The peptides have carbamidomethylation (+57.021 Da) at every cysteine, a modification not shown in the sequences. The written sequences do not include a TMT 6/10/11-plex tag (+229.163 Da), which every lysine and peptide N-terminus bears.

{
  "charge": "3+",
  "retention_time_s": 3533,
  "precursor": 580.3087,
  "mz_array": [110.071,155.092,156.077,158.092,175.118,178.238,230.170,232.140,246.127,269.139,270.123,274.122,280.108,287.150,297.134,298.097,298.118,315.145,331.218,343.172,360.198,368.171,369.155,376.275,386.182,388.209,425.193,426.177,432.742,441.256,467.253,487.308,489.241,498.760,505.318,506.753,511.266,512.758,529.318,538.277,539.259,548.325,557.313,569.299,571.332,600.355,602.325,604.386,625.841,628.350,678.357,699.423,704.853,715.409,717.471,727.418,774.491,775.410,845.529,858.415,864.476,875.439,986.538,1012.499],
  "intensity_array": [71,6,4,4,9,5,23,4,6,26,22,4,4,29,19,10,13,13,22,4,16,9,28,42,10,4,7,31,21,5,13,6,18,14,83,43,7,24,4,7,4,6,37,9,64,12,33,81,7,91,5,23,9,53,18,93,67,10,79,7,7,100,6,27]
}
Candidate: TPEAVHCLLEQGR
Confidence: 0.99
Competing matches: none
Modified residues: only the fixed ones; Molecular formula: C71[13C]4H124N21[15N]O23S; Calculated monoisotopic mass: 1737.9035 Da; Matched intensity: 51%; Backbone bonds with an ion: 11 of 12; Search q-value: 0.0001; Organism: Felis catus; Observed mass: 1737.904 Da; Order taken from the database: P2-E3
Matched peaks: y7 = 875.44, b5 = 727.42, b4 = 628.35, immonium H = 110.07, y6 = 715.41, y8++ = 506.75, b3 = 557.31, y5 = 602.33, y8 = 1012.50, b7++ = 512.76, a5 = 699.42, whole tag = 230.17, b1 = 331.22, b6++ = 432.74, y4 = 489.24, y3 = 360.20, a4 = 600.36, int. HC = 298.10, y12++ = 704.85, y1 = 175.12, b8++ = 569.30, y7-NH3 = 858.42, b6 = 864.48, b9++ = 625.84, int. CL-CO = 246.13, int. CL = 274.12, y3-NH3 = 343.17, a3 = 529.32, y1-NH3 = 158.09, y2 = 232.14

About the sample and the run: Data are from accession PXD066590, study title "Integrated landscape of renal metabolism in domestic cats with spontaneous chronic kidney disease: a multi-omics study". The sample was sourced from Felis catus. Sample conditions: material: kidney medulla. The digest was prepared with trypsin. The experiment used Orbitrap Fusion Lumos as its mass spectrometer.